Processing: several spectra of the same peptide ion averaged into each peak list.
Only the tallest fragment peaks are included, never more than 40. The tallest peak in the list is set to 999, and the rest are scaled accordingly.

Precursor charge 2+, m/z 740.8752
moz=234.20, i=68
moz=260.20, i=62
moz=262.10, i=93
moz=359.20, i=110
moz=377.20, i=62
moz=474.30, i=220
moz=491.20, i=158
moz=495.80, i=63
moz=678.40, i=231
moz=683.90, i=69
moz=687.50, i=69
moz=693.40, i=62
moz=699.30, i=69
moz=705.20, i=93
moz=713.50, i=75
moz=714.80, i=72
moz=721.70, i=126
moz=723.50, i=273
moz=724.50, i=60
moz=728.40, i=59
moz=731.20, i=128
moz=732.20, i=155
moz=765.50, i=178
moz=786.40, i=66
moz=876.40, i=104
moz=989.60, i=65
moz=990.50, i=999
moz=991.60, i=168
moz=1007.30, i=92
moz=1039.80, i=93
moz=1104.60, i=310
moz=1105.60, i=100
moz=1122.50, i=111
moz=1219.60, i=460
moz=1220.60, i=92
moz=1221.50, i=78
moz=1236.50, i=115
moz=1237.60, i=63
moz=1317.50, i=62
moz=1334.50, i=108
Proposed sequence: NFDNPQSGFTILK 99%
PTMs: none
Calculated mass: 1479.7358 Da
Share of listed intensity explained: 71%
Cleavages seen: 9 of 12
Source protein: Uncharacterized mitochondrial carrier C1682.09c (SPCC1682.09c, O74439)
Location: 243-255
Taxon: Schizosaccharomyces pombe
Order taken from the database: P5-Q6, G8-F9, T10-I11
Marked peaks: 234.20 (a2), 260.20 (y2), 262.10 (b2), 359.20 (b3-H2O), 377.20 (b3), 474.30 (y4), 491.20 (b4), 495.80 (y9 2+), 678.40 (y6), 683.90 (y12 2+), 699.30 (b6-NH3), 765.50 (y7), 786.40 (b7-NH3), 876.40 (y8-NH3), 990.50 (y9), 991.60 (y9 isotope), 1007.30 (b9), 1104.60 (y10), 1105.60 (y10 isotope), 1219.60 (y11), 1220.60 (y11 isotope), 1221.50 (b11), 1317.50 (b12-NH3), 1334.50 (b12)

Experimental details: Taxon: Schizosaccharomyces pombe. Ion dissociation was performed by CID. The fragment scans are low resolution (about ±0.5 m/z).